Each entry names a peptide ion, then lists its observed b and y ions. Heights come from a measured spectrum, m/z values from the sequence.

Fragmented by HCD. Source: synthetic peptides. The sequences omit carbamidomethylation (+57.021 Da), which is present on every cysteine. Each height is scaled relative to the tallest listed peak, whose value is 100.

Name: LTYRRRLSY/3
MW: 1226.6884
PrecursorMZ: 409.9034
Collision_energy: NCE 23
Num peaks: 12
182.081 39 y(1)
215.139 40 b(2)
269.113 19 y(2)
345.706 13 b(5)++
347.703 18 y(5)++
382.197 8 y(3)
423.756 27 b(6)++
425.754 16 y(6)++
480.299 10 b(7)++
507.286 42 y(7)++
523.815 22 b(8)++
557.809 100 y(8)++

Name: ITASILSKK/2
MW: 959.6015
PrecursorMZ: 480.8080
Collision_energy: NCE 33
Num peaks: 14
147.113 13 y(1)
215.139 31 b(2)
275.208 11 y(2)
338.224 3 y(6)++
362.240 23 y(3)
373.208 7 b(4)
373.742 5 y(7)++
424.266 16 y(8)++
475.324 22 y(4)
486.292 3 b(5)
588.408 12 y(5)
675.440 38 y(6)
746.477 100 y(7)
847.525 90 y(8)

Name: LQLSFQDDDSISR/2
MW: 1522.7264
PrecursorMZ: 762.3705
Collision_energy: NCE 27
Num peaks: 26
175.119 3 y(1)
242.150 100 b(2)
262.151 7 y(2)
355.234 23 b(3)
375.235 2 y(3)
442.266 7 b(4)
462.267 8 y(4)
468.207 1 y(8)++
541.741 7 y(9)++
577.294 6 y(5)
585.257 1 y(10)++
589.334 3 b(5)
641.799 13 y(11)++
692.321 10 y(6)
705.828 6 y(12)++
717.393 2 b(6)
807.348 26 y(7)
832.420 1 b(7)
935.406 34 y(8)
947.447 1 b(8)
1062.474 1 b(9)
1082.475 35 y(9)
1149.506 1 b(10)
1169.507 69 y(10)
1282.591 73 y(11)
1410.650 1 y(12)

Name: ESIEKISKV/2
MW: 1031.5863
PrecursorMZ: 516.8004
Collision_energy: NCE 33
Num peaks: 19
118.086 31 y(1)
217.082 47 b(2)
246.181 43 y(2)
287.700 3 y(5)++
330.166 12 b(3)
333.213 60 y(3)
352.221 8 y(6)++
408.763 37 y(7)++
446.297 40 y(4)
452.279 49 y(8)++
458.261 100 b(8)++
459.209 9 b(4)
574.392 64 y(5)
700.388 16 b(6)
703.435 78 y(6)
787.420 12 b(7)
816.519 31 y(7)
903.551 12 y(8)
915.515 17 b(8)

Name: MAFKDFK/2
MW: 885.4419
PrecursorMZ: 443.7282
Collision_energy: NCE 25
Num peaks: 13
147.113 11 y(1)
203.085 24 b(2)
294.181 100 y(2)
342.689 10 y(5)++
350.153 5 b(3)
378.208 15 y(6)++
409.208 9 y(3)
478.248 6 b(4)
537.303 11 y(4)
593.275 85 b(5)
684.372 55 y(5)
740.344 3 b(6)
755.409 52 y(6)